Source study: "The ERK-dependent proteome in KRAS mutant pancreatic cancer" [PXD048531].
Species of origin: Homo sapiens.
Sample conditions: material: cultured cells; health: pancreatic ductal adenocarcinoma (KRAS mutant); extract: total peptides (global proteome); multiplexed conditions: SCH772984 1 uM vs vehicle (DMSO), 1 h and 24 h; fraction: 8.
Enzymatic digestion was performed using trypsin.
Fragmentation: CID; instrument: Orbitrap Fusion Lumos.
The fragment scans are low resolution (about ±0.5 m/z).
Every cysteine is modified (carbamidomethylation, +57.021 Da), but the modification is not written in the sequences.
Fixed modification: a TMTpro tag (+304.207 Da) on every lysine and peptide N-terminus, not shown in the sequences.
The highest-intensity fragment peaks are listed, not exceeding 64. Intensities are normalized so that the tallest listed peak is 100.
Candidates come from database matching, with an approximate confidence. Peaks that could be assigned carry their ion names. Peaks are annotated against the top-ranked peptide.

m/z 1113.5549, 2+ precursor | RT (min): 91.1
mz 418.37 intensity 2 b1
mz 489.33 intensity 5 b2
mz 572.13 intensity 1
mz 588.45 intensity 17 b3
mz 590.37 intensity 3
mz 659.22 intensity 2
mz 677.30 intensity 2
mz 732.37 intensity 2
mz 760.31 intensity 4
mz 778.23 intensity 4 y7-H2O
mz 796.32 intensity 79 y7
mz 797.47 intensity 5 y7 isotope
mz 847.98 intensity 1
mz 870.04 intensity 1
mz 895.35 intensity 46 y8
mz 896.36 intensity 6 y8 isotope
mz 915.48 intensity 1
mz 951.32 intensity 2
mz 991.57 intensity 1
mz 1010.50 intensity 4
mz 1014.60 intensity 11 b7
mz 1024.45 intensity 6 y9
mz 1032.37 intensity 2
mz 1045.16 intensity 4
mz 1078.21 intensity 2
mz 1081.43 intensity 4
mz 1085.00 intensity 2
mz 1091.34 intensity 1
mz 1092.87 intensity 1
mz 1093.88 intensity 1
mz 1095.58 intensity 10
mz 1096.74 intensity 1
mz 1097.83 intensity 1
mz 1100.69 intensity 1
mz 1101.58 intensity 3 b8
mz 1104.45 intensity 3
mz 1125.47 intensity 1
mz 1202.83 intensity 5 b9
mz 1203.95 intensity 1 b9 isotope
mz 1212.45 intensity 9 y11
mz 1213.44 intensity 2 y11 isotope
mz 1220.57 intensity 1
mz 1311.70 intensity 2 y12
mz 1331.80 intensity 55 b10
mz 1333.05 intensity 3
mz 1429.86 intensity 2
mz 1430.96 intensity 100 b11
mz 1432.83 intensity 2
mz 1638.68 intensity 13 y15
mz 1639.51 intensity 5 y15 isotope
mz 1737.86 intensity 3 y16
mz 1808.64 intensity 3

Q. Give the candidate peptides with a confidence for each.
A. LAVPTEVSTEVPEM(+15.99)DTST
Chance of being right: 0.99

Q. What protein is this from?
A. Zinc finger protein 593 (ZNF593, O00488), residues 117 to 134.